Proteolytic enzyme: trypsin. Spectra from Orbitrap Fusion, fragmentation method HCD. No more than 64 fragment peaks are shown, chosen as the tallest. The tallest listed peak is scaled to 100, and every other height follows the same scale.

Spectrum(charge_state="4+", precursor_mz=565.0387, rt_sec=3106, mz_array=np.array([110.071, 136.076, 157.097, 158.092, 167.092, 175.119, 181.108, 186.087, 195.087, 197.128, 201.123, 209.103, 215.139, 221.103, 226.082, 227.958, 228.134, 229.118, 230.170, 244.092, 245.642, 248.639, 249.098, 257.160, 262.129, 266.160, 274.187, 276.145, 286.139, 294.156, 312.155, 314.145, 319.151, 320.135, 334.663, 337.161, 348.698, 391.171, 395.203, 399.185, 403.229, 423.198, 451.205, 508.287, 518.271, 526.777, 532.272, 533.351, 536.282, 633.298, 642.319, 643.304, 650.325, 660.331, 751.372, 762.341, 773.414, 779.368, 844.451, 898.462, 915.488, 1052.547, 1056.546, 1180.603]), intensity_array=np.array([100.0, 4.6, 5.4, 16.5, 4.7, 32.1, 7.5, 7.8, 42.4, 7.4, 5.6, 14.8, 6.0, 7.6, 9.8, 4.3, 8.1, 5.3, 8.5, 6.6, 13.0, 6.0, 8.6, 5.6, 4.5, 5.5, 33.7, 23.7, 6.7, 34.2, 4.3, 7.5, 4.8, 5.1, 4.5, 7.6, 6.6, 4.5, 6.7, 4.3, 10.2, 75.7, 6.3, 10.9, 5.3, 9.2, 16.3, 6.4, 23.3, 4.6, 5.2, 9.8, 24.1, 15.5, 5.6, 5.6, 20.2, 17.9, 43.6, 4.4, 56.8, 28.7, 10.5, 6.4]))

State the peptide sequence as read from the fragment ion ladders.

At charge 4+, a precursor m/z of 565.0387 gives a neutral mass of 2256.126 Da.

y ladder (C-terminus first), start = water + proton (19.018):
y1 175.119: +156.101 = R
y2 274.187: +99.068 = V
y3 403.229: +129.042 = E
y4 532.272: +129.043 = E
y5 660.331: +128.059 = Q
y6 773.414: +113.083 = L/I
y7 844.451: +71.037 = A
y8 915.488: +71.037 = A
y9 1052.547: +137.059 = H
y10 1180.603: +128.056 = Q
Last y ion to whole peptide (MH+): 1076.53 = a gap of unknown composition

b ladder as read from the N-terminus, with a proton (1.007) as the base:
b2 195.087: +194.080 = perhaps G + H (order unknown)
b3 294.156: +99.069 = V
b4 423.198: +129.042 = E
b5 536.282: +113.084 = L/I
b6 650.325: +114.043 = N
b7 779.368: +129.043 = E

Between the cleavages of b 779.368 and y 1180.603, by the precursor mass: 298.17 = a gap of unknown composition

From these steps alone: (194.080 Da)VELNE(298.17 Da)QHAALQEEVR. I and L are not distinguished.

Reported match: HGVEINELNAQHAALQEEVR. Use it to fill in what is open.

194.080: HG, 194.080 by calculation
298.17: LNA, 298.164 by calculation
Total: 2256.125 Da calculated, 2256.126 Da from the precursor.

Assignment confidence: 0.99
Ions assigned:
110.071 → imm. H
423.198 → b4
915.488 → y8
844.451 → y7
195.087 → b2
294.156 → b3
274.187 → y2
175.119 → y1
1052.547 → y9
650.325 → b6
276.145 → b3-H2O
536.282 → b5
773.414 → y6
779.368 → b7
158.092 → y1-NH3
532.272 → y4
660.331 → y5
209.103 → internal HA
508.287 → a5
403.229 → y3
226.082 → internal NE-H2O
643.304 → y5-NH3
526.777 → y9++
228.134 → internal IN
186.087 → internal NA
337.161 → internal AQH
314.145 → internal NAQ
181.108 → internal HA-CO
395.203 → a4
286.139 → internal GVE
244.092 → internal NE
1180.603 → y10
451.205 → internal NAQH
751.372 → a7
762.341 → b7-NH3
201.123 → internal VE-CO
257.160 → y2-NH3
266.160 → a3
157.097 → internal GV
229.118 → internal VE
518.271 → b5-H2O
642.319 → y5-H2O
167.092 → a2
633.298 → b6-NH3
898.462 → y8-NH3